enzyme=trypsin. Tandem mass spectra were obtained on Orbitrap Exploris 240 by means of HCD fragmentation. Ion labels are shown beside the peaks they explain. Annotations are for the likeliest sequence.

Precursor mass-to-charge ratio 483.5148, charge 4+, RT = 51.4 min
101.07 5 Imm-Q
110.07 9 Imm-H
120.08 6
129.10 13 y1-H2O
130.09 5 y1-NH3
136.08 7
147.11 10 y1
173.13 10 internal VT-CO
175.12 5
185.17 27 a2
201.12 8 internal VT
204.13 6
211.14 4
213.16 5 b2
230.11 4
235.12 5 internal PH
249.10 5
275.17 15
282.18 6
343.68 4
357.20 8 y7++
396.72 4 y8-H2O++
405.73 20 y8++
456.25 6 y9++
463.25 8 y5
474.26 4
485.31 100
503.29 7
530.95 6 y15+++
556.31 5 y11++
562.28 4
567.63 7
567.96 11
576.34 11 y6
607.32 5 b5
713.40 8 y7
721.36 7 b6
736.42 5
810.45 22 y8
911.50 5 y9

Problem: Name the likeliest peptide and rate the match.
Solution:
- LVQHENVTVTPHLGASTK (99%)

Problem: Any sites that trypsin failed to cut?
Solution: Zero.

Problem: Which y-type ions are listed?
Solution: y1, y5, y6, y7, y8, y9, y11 and y15.